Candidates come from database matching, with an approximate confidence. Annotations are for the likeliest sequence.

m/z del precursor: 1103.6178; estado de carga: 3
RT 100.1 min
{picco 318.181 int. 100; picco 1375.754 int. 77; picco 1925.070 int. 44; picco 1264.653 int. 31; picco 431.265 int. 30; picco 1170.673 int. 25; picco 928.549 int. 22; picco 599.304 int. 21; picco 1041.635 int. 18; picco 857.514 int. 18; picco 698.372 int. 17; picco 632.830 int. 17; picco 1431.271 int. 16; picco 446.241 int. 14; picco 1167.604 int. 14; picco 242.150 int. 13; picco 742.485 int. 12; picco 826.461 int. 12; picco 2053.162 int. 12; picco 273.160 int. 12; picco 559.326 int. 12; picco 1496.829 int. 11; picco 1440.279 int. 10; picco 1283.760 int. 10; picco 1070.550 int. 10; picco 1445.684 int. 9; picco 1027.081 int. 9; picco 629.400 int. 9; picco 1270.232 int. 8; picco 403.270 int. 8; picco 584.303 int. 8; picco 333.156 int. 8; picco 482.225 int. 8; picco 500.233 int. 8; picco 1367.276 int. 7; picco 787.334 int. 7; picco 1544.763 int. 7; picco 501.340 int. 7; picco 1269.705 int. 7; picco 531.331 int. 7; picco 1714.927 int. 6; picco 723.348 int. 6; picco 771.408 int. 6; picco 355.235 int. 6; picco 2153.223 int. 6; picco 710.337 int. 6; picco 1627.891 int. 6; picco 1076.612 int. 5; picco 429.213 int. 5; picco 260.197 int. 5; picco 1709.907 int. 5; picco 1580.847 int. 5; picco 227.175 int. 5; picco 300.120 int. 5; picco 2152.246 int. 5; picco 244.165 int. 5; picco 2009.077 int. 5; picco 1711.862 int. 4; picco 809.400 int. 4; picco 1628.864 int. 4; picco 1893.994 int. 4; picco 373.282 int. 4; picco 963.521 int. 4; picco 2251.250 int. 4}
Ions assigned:
260.20 y2 +LK
373.28 y3 +I
501.34 y4 +Q
629.40 y5 +Q
742.49 y6 +I
857.51 y7 +D
928.55 y8 +A
1041.64 y9 +L
1170.67 y10 +E
1283.76 y11 +I
1627.89 y15
1714.93 y16 +S
1925.07 y18 +PI
2053.16 y19 +K
1027.08 y19^2
2152.25 y20 +V
1076.61 y20^2
1269.71 y24^2
1375.75 y26^2 +PD
318.18 b3 +GFI
431.27 b4 +I
559.33 b5 +Q
771.41 b7 +PD
1367.28 y26-NH3^2
1431.27 y27-NH3^2
2009.08 b20-NH3
403.27 a4
531.33 a5
227.18 internal II
242.15 internal IQ
300.12 internal PDS
355.24 internal IIQ
500.23 internal PDSSI
599.30 internal PDSSIV
Likeliest peptide: GFIIQPDSSIVVKPISGESAIELADIQQILK - 0.99
Elemental formula: C150H250N36O47
Theoretical neutral mass: 3307.8279 Da
Share of listed intensity explained: 67%
Bonds covered: 19 of 30
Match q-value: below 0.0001
From protein: Ras-responsive element-binding protein 1 (Rreb1, Q3UH06)
Protein's organism: Mus musculus
Neutral mass: 3307.832 Da
Order taken from the database: G1-I3, P6-D7, S8-V11, P14-I15, G17-A20, L30-K31

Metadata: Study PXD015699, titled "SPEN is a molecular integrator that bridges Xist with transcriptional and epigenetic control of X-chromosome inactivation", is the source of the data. The material is from Mus musculus. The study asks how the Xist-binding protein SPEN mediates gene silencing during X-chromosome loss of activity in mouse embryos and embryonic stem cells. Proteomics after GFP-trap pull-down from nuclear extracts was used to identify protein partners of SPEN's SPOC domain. Sample details: material: nuclear extract; extract: GFP-trap immunoprecipitate. Digestion was done with trypsin. MS/MS on Q Exactive HF-X, fragmentation by HCD.